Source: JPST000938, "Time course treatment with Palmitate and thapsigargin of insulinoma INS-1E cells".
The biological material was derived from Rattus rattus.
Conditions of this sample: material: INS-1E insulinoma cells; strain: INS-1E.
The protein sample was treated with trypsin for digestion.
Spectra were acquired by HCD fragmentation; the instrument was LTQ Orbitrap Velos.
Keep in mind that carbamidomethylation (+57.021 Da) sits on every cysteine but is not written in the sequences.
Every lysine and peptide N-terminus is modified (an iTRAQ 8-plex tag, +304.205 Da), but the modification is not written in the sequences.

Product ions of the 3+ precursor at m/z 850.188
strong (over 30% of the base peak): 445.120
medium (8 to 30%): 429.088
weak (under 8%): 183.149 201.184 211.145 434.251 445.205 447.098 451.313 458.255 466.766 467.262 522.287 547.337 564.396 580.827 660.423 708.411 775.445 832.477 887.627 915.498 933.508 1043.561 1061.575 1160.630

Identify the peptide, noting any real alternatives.
ELLDGTQVLAAFVPLLLK
Assignment confidence: firm, 99%

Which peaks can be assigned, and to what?
y1 = 451.313, y2 = 564.396, y5 = 887.627, b1 = 434.251, b2 = 547.337, b3 = 660.423, b4 = 775.445, b5 = 832.477, b6 = 933.508, b7 = 1061.575, b8 = 1160.630, b6-H2O = 915.498, b7-H2O = 1043.561

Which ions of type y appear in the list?
y1, y2 and y5.

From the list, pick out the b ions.
b1, b2, b3, b4, b5, b6, b7 and b8.